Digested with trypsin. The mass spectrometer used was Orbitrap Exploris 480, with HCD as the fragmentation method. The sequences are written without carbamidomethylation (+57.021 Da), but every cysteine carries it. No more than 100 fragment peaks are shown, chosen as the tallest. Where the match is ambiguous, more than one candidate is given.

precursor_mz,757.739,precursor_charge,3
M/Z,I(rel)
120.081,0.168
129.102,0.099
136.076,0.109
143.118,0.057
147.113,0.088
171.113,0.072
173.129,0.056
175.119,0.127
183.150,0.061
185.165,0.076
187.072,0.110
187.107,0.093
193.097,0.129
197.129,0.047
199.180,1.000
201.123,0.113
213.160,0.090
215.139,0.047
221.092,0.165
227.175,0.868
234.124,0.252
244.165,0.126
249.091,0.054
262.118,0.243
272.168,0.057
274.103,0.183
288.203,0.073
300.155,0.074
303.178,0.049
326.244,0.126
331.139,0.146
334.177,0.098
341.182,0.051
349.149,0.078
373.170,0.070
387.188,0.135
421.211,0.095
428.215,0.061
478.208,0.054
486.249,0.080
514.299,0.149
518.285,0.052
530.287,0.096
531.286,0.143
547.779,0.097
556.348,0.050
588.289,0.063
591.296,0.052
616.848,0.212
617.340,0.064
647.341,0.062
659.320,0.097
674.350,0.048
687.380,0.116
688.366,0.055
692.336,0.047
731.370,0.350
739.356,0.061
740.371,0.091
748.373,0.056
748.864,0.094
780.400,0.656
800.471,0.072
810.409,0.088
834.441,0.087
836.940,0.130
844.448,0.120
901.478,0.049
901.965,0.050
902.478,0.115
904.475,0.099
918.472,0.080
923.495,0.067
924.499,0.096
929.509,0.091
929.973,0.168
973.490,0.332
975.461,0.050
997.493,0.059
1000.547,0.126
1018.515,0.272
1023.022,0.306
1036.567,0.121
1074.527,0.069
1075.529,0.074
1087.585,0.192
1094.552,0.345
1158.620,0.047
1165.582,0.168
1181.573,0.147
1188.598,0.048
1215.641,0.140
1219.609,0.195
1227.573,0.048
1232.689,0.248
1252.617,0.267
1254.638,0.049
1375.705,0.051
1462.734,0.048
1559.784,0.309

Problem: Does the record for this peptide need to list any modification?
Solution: The answer is no.

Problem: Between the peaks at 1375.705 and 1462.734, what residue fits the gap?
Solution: With a residue mass of 87.032, serine (S) matches the gap of 87.029.

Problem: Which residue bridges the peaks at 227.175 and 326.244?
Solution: The distance between the peaks is 99.069, which fits the residue mass of valine (V), 99.068.

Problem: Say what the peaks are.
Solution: y1 175.119, a2 199.180, b2 227.175, int SGE 274.103, int GEL 300.155, b3 326.244, int PSGV 341.182, int DEK 373.170, int EKE 387.188, int PSGVS 428.215, y4 518.285, y5 647.341, y12^2 688.366, y14^2 780.400, y15^2 836.940, y7 904.475, y17^2 929.973, y18^2 973.490, y19^2 1023.022, y10 1219.609, y12 1375.705, y13 1462.734, y14 1559.784

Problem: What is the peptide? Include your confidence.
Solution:
1) LIVSGELPSGVSIDEKELTER, very high, 99%

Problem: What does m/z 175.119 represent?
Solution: m/z 175.119 corresponds to y1, i.e. the last residue (R), charge 1+.

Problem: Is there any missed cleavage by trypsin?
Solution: Yes; the enzyme missed 1, after K16.

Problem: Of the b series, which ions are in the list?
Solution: b2 and b3.